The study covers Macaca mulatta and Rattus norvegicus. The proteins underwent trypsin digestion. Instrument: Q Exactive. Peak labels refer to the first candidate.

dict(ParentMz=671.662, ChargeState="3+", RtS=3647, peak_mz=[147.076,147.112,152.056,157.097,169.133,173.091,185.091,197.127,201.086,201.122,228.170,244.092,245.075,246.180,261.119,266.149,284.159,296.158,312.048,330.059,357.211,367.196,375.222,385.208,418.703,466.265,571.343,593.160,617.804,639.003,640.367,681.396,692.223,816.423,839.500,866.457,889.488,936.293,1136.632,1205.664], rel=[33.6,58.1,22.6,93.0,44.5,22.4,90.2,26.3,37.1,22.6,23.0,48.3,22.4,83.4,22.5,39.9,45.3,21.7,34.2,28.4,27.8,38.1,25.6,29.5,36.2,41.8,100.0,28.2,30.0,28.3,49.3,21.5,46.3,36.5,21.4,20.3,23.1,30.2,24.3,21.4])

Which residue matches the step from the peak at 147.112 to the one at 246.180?
Observed 99.068, residue mass 99.068, matched to valine (V).

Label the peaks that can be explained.
147.112 y1 +K; 246.180 y2 +V; 375.222 y3 +E; 571.343 y5 +PV; 617.804 y11 2+; 185.091 b2 +SP; 284.159 b3 +V; 385.208 b4 +T; 228.170 y2-H2O; 357.211 y3-H2O; 640.367 y6-H3PO4; 839.500 y8-H3PO4; 1136.632 y11-H3PO4; 816.423 y15-H3PO4 2+; 266.149 b3-H2O; 367.196 b4-H2O; 466.265 b5-H2O; 681.396 b7-H3PO4; 157.097 a2; 639.003 precursor-H3PO4 3+; 169.133 internal PV-CO; 173.091 internal AE-CO; 197.127 internal PV; 201.086 internal AE; 201.122 internal VT

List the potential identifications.
SPVTVKS(ph)PAEAKS(ph)PVEVK, probable, 95%; SPVT(ph)VKSPAEAKS(ph)PVEVK, unlikely, 5%

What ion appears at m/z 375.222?
The ion y3 accounts for m/z 375.222: the last 3 residues (EVK), charge 1+.

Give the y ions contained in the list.
y1, y2, y3, y5 and y11.